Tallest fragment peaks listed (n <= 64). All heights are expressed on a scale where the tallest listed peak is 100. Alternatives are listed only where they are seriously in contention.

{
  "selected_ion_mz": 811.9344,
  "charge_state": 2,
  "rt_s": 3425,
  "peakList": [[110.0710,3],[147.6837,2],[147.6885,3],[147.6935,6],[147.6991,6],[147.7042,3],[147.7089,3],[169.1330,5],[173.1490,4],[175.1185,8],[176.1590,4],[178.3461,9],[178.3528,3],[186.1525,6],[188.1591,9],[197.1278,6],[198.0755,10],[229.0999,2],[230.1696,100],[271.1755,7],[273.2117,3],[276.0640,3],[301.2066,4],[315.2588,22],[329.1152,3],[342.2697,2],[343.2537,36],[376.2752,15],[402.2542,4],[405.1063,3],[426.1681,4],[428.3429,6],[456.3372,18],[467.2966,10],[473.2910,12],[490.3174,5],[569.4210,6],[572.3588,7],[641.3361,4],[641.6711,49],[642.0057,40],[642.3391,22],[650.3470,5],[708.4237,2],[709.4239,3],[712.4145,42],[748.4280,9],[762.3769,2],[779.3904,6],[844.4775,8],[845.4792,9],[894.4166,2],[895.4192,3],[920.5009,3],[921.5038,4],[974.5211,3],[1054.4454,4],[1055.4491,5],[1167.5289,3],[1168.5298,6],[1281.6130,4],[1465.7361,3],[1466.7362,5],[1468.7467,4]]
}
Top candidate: [+229.1629]-LILC[+57.0215]DEC[+57.0215]NK[+229.1629] (prob. 99%)
Elemental formula: C63[13C]8H121N15[15N]2O21S2
Calculated mass: 1621.8573 Da
Precursor error: -1.9 ppm
Intensity explained: 41%
Backbone bonds with an ion: 8 of 8
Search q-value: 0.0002
Fragment annotation: intact tag at 230.1696, a1 at 315.2588, b1 at 343.2537, y1 at 376.2752, int. C[+57.0215]DE at 405.1063, a2 at 428.3429, b2 at 456.3372, y2-NH3 at 473.2910, y2 at 490.3174, b3 at 569.4210, y3 at 650.3470, y4 at 779.3904, b5 at 844.4775, y5 at 894.4166, y6 at 1054.4454, y7 at 1167.5289

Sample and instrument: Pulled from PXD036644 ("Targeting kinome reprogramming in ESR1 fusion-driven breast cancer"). The study covers Homo sapiens and Mus musculus. Digestion protease: trypsin. Instrument: LTQ Orbitrap (fragmentation by HCD).